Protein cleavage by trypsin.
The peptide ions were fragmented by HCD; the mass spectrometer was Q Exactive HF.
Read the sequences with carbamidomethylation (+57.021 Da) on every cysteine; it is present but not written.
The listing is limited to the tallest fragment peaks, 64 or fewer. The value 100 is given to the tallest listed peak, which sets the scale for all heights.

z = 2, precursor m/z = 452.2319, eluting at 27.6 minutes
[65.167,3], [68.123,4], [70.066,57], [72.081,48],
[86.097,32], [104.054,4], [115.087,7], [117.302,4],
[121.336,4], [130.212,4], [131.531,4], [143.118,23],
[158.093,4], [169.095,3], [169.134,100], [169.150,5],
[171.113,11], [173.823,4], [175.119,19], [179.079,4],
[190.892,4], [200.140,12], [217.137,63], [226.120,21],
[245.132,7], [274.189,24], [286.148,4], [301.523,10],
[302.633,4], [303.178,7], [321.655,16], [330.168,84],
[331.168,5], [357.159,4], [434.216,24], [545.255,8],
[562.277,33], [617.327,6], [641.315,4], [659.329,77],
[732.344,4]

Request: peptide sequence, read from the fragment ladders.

In neutral form, the 2+ precursor at m/z 452.2319 has a mass of 902.449 Da.

With water plus a proton (19.018) as the starting point, the y ladder from the C-terminus reads:
y1 175.119: +156.101 = R
y2 303.178: +128.059 = Q
y3 434.216: +131.038 = M
y4 562.277: +128.061 = Q
y5 659.329: +97.052 = P
From: last y ion; to: whole peptide (MH+); difference: 244.13 = perhaps F + P, or L/I + M (order unknown)

So far the sequence reads <244.13>PQMQR, with masses in place of the unread parts.

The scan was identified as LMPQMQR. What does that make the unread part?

The gap of 244.13 is LM, calculated 244.125.
Whole peptide: calculated 902.447 Da, measured 902.449.

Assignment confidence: very high, 99%
Marked peaks: y5 2+ at 330.168 | y5 at 659.329 | a2 at 217.137 | imm(P) at 70.066 | y4 at 562.277 | imm(L/I) at 86.097 | y3 at 434.216 | int(PQ) at 226.120 | y1 at 175.119 | y5-NH3 2+ at 321.655 | y4-NH3 at 545.255 | y2 at 303.178 | b2 at 245.132 | y2-NH3 at 286.148 | int(MPQ) at 357.159 | imm(M) at 104.054 | y1-NH3 at 158.093